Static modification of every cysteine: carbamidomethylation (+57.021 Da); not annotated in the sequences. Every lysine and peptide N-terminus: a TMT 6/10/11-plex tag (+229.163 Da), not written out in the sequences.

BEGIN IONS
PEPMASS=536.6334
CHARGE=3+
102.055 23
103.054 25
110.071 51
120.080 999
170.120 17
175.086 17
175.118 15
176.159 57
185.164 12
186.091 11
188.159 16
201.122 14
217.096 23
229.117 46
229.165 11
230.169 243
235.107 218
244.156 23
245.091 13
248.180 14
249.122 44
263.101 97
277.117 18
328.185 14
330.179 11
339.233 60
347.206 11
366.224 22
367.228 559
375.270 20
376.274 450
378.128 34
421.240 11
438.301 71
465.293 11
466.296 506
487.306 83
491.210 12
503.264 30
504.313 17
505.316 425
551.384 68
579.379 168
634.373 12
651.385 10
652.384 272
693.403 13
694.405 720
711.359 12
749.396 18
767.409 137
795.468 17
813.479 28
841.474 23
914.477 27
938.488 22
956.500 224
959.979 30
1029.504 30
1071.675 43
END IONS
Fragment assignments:
y1: 376.274
y2: 505.316
y3: 652.384
y4: 767.409
y5: 914.477
y6: 1029.504
b1: 367.228
b2: 466.296
b3: 579.379
b4: 694.405
b5: 841.474
b5^2: 421.240
b6: 956.500
y2-H2O: 487.306
y2-H2O^2: 244.156
y3-H2O: 634.373
y4-H2O: 749.396
b6-H2O: 938.488
a1: 339.233
a2: 438.301
a3: 551.384
a5: 813.479
int. LD-CO: 201.122
int. LD: 229.117
int. DF-CO: 235.107
int. FE-CO: 249.122
int. DF: 263.101
int. FE: 277.117
int. VLD: 328.185
int. DFD: 378.128
int. LDFD: 491.210
imm E: 102.055
imm H: 110.071
imm F: 120.080
whole tag: 230.169
Best candidate: HVLDFDFEK
Match confidence: 99%
Mods: only the fixed ones | Theoretical neutral mass: 1606.8761 Da | Precursor mass error: +1.4 ppm | Matched intensity: 92% | Bonds covered: 8 of 8 | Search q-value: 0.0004 | Observed mass: 1606.878 Da

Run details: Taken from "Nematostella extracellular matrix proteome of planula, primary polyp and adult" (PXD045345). Material from Nematostella vectensis was analysed. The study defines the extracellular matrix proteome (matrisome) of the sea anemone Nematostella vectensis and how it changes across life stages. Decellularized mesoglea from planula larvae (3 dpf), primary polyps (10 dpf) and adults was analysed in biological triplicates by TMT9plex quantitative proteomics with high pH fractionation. Conditions of this sample: material: decellularized mesoglea (extracellular matrix). Enzyme: trypsin. Instrument | Q Exactive.